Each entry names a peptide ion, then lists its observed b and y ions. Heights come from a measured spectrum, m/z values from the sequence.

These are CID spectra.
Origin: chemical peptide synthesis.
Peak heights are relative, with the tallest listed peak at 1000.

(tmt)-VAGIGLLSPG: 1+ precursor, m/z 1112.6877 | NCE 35
[329.239, 52](b1) [400.276, 121](b2) [457.297, 328](b3) [543.314, 103](y6) [570.381, 379](b4) [627.403, 431](b5)
[713.419, 328](y8) [740.487, 914](b6) [784.456, 17](y9) [853.571, 931](b7) [940.603, 1000](b8) [1037.656, 17](b9)

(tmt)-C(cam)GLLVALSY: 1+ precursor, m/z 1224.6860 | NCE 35
[390.201, 40](b1) [447.222, 100](b2) [560.306, 300](b3) [673.390, 550](b4) [772.459, 820](b5) [843.496, 1000](b6)
[956.580, 970](b7) [1043.612, 590](b8)

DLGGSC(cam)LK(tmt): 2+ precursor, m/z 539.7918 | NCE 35
[229.118, 80](b2) [286.140, 50](b3) [343.161, 100](b4) [368.715, 70](y4 2+) [376.276, 900](y1) [397.226, 60](y5 2+)
[425.736, 1000](y6 2+) [430.193, 210](b5) [482.278, 60](y7 2+) [489.360, 480](y2) [590.224, 110](b6) [649.390, 520](y3)
[703.308, 400](b7) [736.422, 200](y4) [793.444, 160](y5) [850.465, 220](y6)

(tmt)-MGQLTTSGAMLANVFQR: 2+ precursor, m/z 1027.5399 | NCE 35
[303.178, 32](y2) [361.211, 226](b1) [418.232, 194](b2) [450.246, 129](y3) [489.763, 32](y8 2+) [525.282, 16](y9 2+)
[546.291, 871](b3) [549.314, 81](y4) [659.375, 645](b4) [663.357, 258](y5) [734.394, 371](y6) [760.422, 532](b5)
[847.478, 355](y7) [861.470, 339](b6) [948.502, 371](b7) [978.519, 436](y8) [1005.524, 823](b8) [1049.556, 226](y9)
[1076.561, 613](b9) [1106.578, 693](y10) [1193.609, 629](y11) [1207.601, 516](b10) [1294.657, 839](y12) [1320.685, 339](b11)
[1391.722, 371](b12) [1395.705, 1000](y13) [1505.765, 258](b13) [1508.789, 516](y14) [1604.834, 194](b14) [1636.848, 97](y15)
[1693.869, 436](y16) [1751.902, 81](b15) [1879.961, 129](b16)

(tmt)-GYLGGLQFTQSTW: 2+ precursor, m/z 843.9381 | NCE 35
[306.145, 210](y2) [521.235, 105](y4) [620.361, 158](b4) [677.382, 1000](b5) [769.352, 263](y6) [790.466, 53](b6)
[897.410, 53](y7) [1067.516, 53](y9) [1166.641, 316](b9) [1237.621, 263](y11) [1294.699, 263](b10) [1381.731, 158](b11)

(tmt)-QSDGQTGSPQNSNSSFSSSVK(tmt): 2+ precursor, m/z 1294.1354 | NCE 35
[376.276, 110](y1) [445.261, 60](b2) [475.344, 50](y2) [560.288, 1000](b3) [562.376, 130](y3) [617.309, 50](b4)
[649.408, 120](y4) [736.440, 240](y5) [745.368, 250](b5) [846.415, 170](b6) [883.509, 130](y6) [903.437, 180](b7)
[970.541, 160](y7) [990.469, 690](b8) [1057.573, 200](y8) [1087.522, 20](b9) [1115.525, 20](y20 2+) [1171.616, 190](y9)
[1215.580, 250](b10) [1258.648, 220](y10) [1329.623, 170](b11) [1372.691, 270](y11) [1416.655, 70](b12) [1500.749, 30](y12)
[1530.698, 130](b13) [1597.802, 770](y13) [1617.730, 70](b14) [1684.834, 110](y14) [1704.762, 50](b15) [1741.855, 160](y15)
[1842.903, 140](y16) [1851.831, 80](b16) [1938.863, 40](b17) [1970.962, 20](y17)

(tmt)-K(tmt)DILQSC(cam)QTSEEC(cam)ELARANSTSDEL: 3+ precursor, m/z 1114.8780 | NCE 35
[351.731, 225](b2 2+) [408.273, 75](b3 2+) [464.815, 100](b4 2+) [528.845, 275](b5 2+) [564.251, 50](y5) [572.361, 100](b6 2+)
[587.428, 75](b1) [651.283, 25](y6) [652.376, 150](b7 2+) [653.318, 25](y12 2+) [702.455, 375](b2) [716.405, 550](b8 2+)
[733.333, 25](y13 2+) [765.326, 50](y7) [766.929, 300](b9 2+) [797.854, 25](y14 2+) [810.445, 225](b10 2+) [815.539, 125](b3)
[836.363, 150](y8) [874.966, 525](b11 2+) [928.623, 225](b4) [939.488, 700](b12 2+) [956.415, 50](y17 2+) [992.464, 475](y9)
[1019.503, 250](b13 2+) [1020.445, 50](y18 2+) [1056.682, 500](b5) [1063.501, 400](y10) [1084.024, 825](b14 2+) [1140.566, 400](b15 2+)
[1143.714, 100](b6) [1176.085, 275](b16 2+) [1176.585, 725](y11) [1208.005, 25](y21 2+) [1254.135, 875](b17 2+) [1289.654, 600](b18 2+)
[1303.744, 50](b7) [1305.628, 150](y12) [1346.675, 1000](b19 2+) [1390.191, 300](b20 2+) [1431.803, 300](b8) [1440.715, 225](b21 2+)
[1465.659, 225](y13) [1484.231, 25](b22 2+) [1532.851, 75](b9) [1541.745, 175](b23 2+) [1594.701, 325](y14) [1606.266, 25](b24 2+)
[1619.883, 25](b10) [1723.744, 75](y15) [1748.925, 25](b11) [1810.776, 175](y16) [1877.968, 25](b12) [1911.824, 75](y17)

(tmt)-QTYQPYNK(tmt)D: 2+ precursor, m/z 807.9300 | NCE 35
[358.229, 130](b1) [459.276, 90](b2) [491.303, 50](y2) [578.795, 30](y7 2+) [605.346, 90](y3) [622.340, 170](b3)
[629.319, 20](y8 2+) [741.411, 570](b8 2+) [750.398, 1000](b4) [768.409, 70](y4) [847.451, 20](b5) [865.462, 740](y5)
[993.520, 50](y6) [1010.514, 70](b6) [1124.557, 60](b7) [1156.584, 100](y7) [1257.631, 170](y8)

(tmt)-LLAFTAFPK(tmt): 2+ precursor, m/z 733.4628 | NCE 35
[343.254, 500](b1) [376.276, 167](y1) [456.338, 458](b2) [473.328, 1000](y2) [527.375, 417](b3) [562.339, 125](y8 2+)
[620.397, 333](y3) [674.444, 750](b4) [691.434, 333](y4) [775.492, 250](b5) [792.482, 333](y5) [846.529, 417](b6)
[939.550, 458](y6) [993.597, 667](b7) [1010.587, 292](y7) [1123.671, 250](y8)

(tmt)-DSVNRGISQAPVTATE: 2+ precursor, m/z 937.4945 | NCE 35
[345.197, 230](b1) [421.193, 40](y4) [432.229, 60](b2) [520.261, 10](y5) [529.793, 30](b8 2+) [531.298, 60](b3)
[593.823, 300](b9 2+) [615.328, 160](y12 2+) [617.314, 280](y6) [629.341, 600](b10 2+) [645.341, 70](b4) [677.867, 490](b11 2+)
[688.351, 90](y7) [727.402, 1000](b12 2+) [765.400, 20](y15 2+) [777.925, 720](b13 2+) [801.442, 130](b5) [813.444, 710](b14 2+)
[816.410, 20](y8) [858.463, 50](b6) [863.968, 870](b15 2+) [903.442, 60](y9) [971.547, 290](b7) [1058.579, 100](b8)
[1073.547, 20](y11) [1186.638, 330](b9) [1229.648, 330](y12) [1257.675, 900](b10) [1343.691, 80](y13) [1354.728, 10](b11)
[1442.760, 40](y14) [1453.796, 220](b12) [1529.792, 270](y15) [1554.844, 30](b13) [1625.881, 30](b14)

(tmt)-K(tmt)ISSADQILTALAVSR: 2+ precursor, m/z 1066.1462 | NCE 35
[536.330, 62](y10 2+) [545.341, 125](y5) [587.428, 875](b1) [616.378, 125](y6) [651.395, 562](b8 2+) [672.878, 188](y13 2+)
[700.512, 625](b2) [707.937, 188](b9 2+) [716.394, 62](y14 2+) [717.425, 250](y7) [758.461, 250](b10 2+) [787.544, 500](b3)
[793.980, 500](b11 2+) [830.509, 500](y8) [850.522, 250](b12 2+) [874.576, 438](b4) [886.040, 500](b13 2+) [935.574, 500](b14 2+)
[943.594, 312](y9) [945.613, 375](b5) [979.090, 312](b15 2+) [1060.640, 375](b6) [1071.652, 1000](y10) [1186.679, 188](y11)
[1188.699, 312](b7) [1257.716, 312](y12) [1301.783, 250](b8) [1344.748, 438](y13) [1414.867, 312](b9) [1431.780, 750](y14)
[1544.864, 625](y15) [1586.952, 62](b11) [1700.036, 125](b12) [1771.073, 125](b13) [1870.141, 62](b14) [1957.173, 250](b15)

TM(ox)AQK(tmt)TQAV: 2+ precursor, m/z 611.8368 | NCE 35
[249.090, 90](b2) [317.182, 40](y3) [320.127, 40](b3) [403.226, 40](b5 2+) [418.230, 100](y4) [448.186, 60](b4)
[453.749, 60](b6 2+) [487.795, 90](y7 2+) [517.779, 600](b7 2+) [553.297, 1000](b8 2+) [561.313, 50](y8 2+) [775.488, 140](y5)
[805.444, 220](b5) [903.546, 130](y6) [906.492, 130](b6) [974.583, 240](y7)